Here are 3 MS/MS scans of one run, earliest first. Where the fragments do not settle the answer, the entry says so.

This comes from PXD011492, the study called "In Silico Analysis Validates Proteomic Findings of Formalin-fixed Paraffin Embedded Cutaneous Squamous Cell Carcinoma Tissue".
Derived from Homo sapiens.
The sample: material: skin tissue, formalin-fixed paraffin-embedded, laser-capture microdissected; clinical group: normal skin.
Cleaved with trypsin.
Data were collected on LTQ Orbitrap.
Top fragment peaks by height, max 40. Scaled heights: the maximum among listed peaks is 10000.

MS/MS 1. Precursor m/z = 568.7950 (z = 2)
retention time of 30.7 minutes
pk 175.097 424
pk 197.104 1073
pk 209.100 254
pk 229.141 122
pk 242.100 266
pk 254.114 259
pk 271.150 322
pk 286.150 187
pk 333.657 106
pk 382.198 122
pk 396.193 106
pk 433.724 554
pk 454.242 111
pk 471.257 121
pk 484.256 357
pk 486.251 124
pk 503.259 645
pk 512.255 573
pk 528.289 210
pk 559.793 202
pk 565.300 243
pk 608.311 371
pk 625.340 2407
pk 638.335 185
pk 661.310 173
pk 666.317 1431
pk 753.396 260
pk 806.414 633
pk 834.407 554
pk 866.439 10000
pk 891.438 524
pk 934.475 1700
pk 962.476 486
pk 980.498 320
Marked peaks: nothing assigned
Rank 1: unknown
Precursor neutral mass: 1135.575 Da

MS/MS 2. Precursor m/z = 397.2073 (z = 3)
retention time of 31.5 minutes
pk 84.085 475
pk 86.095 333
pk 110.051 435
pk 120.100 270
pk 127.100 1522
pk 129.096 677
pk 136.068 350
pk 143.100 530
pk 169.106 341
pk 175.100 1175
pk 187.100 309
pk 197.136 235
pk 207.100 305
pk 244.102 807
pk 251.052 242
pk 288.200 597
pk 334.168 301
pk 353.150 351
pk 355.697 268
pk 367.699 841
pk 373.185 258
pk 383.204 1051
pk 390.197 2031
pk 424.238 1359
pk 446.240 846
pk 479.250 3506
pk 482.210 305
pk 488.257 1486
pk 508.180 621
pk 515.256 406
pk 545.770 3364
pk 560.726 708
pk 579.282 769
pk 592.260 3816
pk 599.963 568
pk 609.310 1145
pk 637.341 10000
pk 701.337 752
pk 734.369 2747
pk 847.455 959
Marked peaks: 86.095 (immonium L/I), 479.250 (y8-H2O++), 488.257 (y8++), 545.770 (y9++), 592.260 (y5+), 734.369 (y6+), 847.455 (y7+)
Rank 1: VDQLK[+14.0157]SDQSR (90%)
Molecular formula: C48H84N16O19
Monoisotopic mass: 1188.6099 Da
Explained intensity: 34%
Source protein: Keratin, type II cytoskeletal 1 (KRT1, P04264)
Precursor neutral mass: 1188.600 Da

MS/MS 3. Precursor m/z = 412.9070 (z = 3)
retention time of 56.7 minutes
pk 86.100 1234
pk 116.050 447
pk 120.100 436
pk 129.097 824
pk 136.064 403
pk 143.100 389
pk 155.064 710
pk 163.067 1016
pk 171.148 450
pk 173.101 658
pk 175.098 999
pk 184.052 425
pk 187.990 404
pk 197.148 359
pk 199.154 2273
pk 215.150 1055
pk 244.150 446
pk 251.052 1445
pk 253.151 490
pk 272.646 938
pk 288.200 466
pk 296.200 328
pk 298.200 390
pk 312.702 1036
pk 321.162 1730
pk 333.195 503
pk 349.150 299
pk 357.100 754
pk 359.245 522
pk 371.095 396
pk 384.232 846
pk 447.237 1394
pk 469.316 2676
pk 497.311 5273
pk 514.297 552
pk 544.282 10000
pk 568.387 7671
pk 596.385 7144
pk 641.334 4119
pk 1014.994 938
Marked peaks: 272.646 (y5++), 384.232 (b3+), 447.237 (y4+), 497.311 (b4+), 544.282 (y5+), 568.387 (a5+), 596.385 (b5+), 641.334 (y6+)
Rank 1: [+57.0215]-IRGLVPPNASR (60%); other (40%)
Precursor neutral mass: 1235.699 Da